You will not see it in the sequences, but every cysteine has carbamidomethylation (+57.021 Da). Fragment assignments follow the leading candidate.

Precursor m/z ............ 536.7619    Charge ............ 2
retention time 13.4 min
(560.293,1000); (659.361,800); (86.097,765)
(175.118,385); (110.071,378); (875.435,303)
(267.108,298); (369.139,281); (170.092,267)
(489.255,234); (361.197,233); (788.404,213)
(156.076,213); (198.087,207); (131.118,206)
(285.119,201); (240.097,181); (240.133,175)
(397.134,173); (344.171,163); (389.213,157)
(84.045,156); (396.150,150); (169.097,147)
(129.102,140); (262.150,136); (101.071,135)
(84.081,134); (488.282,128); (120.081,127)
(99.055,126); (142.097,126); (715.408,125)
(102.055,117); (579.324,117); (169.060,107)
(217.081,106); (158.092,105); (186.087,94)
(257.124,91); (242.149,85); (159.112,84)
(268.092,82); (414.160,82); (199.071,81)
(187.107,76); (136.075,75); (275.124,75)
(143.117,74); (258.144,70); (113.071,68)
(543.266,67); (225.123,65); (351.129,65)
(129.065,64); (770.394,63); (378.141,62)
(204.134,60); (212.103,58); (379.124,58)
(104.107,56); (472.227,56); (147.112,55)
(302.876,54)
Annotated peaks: y1 +R at 175.118; y2 +W at 361.197; y3 +Q at 489.255; y4 +A at 560.293; y5 +V at 659.361; y6 +E at 788.404; b3 +[Formyl]-ANA at 285.119; b4 +E at 414.160; y1-NH3 at 158.092; y2-NH3 at 344.171; y3-NH3 at 472.227; y4-NH3 at 543.266; y6-H2O at 770.394; b3-H2O at 267.108; b3-NH3 at 268.092; b4-H2O at 396.150; b4-NH3 at 397.134; a2 at 186.087; a3 at 257.124; immonium E-H2O at 84.045; immonium Q at 101.071; immonium E at 102.055
Best match: [Formyl]-ANAEVAQWR
Conf.: tentative, 45%

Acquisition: The biological material was derived from Mus musculus. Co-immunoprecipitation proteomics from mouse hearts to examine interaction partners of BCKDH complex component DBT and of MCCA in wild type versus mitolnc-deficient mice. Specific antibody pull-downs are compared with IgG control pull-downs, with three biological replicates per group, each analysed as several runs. Experimental condition: treatment: anti-MCCA antibody pull-down. Peptides were generated by digestion with trypsin. Fragmentation was carried out by HCD, with Q Exactive as the instrument.